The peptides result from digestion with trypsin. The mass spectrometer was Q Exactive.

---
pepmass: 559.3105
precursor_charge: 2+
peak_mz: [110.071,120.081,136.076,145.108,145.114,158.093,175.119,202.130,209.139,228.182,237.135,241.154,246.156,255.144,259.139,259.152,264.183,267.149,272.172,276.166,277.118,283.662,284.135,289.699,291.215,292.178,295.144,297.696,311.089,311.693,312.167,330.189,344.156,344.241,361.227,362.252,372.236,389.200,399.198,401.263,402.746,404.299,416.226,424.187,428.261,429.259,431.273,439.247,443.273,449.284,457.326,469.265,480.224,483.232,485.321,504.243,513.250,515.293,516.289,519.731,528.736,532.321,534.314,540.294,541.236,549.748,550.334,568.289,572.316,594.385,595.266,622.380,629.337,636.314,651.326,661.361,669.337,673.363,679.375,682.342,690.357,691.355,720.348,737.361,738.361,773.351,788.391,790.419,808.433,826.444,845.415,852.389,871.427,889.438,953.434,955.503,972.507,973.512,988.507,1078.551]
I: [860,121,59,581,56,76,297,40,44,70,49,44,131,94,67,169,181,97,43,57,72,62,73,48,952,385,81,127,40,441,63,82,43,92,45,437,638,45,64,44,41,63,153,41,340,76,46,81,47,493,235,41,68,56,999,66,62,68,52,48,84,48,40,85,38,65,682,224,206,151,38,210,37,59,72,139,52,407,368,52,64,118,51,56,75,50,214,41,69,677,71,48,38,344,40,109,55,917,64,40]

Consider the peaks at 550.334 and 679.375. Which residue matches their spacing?
A residue mass of 129.043, that of glutamate (E), matches the observed gap of 129.041.

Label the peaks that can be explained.
y1+ 291.215, y2+ 362.252, y3+ 449.284, y4+ 550.334, y5+ 679.375, y6+ 826.444, b1+ 292.178, b2+ 439.247, b3+ 568.289, b4+ 669.337, y2-H2O+ 344.241, y3-H2O+ 431.273, y4-H2O+ 532.321, y5-H2O+ 661.361, y6-H2O+ 808.433, b4-H2O+ 651.326, b5-H2O+ 738.361, a1+ 264.183, a3+ 540.294, Imm-F 120.081, tag ion 145.108

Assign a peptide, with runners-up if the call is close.
#1 [+144.1021]-FFETSAK[+144.1021], probability 0.99

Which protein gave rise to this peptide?
Ras-related protein Rab-10 (Rab10, P61027), residues 148 to 154; it is shared, with other genes numbering 2.

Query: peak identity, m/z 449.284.
Identity of m/z 449.284: y3+ - the last 3 residues (SAK), charge 1+.

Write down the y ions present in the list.
y1, y2, y3, y4, y5 and y6.

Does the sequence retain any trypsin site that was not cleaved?
Missed cleavages: none.